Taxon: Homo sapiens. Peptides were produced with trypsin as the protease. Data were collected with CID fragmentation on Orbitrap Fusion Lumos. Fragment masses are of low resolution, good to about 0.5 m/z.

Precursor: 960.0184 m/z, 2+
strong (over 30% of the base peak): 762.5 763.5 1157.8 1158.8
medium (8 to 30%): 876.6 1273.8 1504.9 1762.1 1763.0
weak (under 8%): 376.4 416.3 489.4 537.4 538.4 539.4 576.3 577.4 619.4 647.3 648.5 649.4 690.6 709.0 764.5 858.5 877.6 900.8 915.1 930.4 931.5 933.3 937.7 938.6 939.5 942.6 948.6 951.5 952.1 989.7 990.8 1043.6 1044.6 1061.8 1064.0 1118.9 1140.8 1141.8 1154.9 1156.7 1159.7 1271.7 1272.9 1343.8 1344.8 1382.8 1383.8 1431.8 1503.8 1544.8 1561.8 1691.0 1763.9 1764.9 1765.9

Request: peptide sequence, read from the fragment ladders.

Taking the precursor at m/z 960.0184 with its charge of 2+, we get a neutral mass of 1918.022 Da.

y series, read from the C-terminus, starting from water plus a proton (19.018):
y1 376.4: +357.4 = K(+229.16)
y2 489.4: +113.0 = L/I
y3 649.4: +160.0 = C(+57.02)
y5 876.6: +227.2 = possibly A + R, or L/I + N, or Q + V (order not shown)
y6 989.7: +113.1 = L/I
y8 1157.8: +168.1 = possibly A + P (order not shown)
y9 1272.9: +115.1 = D
y10 1343.8: +70.9 = A
y11 1503.8: +160.0 = C(+57.02)
Step from the final y ion to the whole peptide (MH+): 415.2 = W with the terminal +229.16

Reading the b ions from the N-terminus, with a proton (1.007) as the start:
b1 416.3: +415.3 = W with the terminal +229.16
b2 576.3: +160.0 = C(+57.02)
b3 647.3: +71.0 = A
b4 762.5: +115.2 = D
b6 930.4: +167.9 = possibly A + P (order not shown)
b7 1043.6: +113.2 = L/I
b8 1156.7: +113.1 = L/I

b 1156.7 plus y 649.4 differs from the neutral mass plus two protons by 113.9 = N

These steps get as far as [TMT6plex]-WC[Carbamidomethyl]AD<gap 167.9>LLNC[Carbamidomethyl]LK[TMT6plex], leaving the gaps open. L is written for L/I.

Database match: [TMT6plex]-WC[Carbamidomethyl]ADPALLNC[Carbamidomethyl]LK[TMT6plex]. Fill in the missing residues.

PA accounts for the 167.9 gap (calc. 168.090).
Peptide mass: 1918.021 Da (calculated).

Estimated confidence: firm
Labelled peaks:
* 762.5 = b4
* 1157.8 = y8
* 876.6 = y5
* 877.6 = y5 M+1
* 576.3 = b2
* 649.4 = y3
* 376.4 = y1
* 1156.7 = b8
* 1503.8 = y11
* 1043.6 = b7
* 989.7 = y6
* 930.4 = b6
* 647.3 = b3
* 1343.8 = y10
* 416.3 = b1
* 1272.9 = y9
* 489.4 = y2
* 1140.8 = y8-NH3
* 648.5 = b3 M+1
* 619.4 = a3
* 858.5 = y5-H2O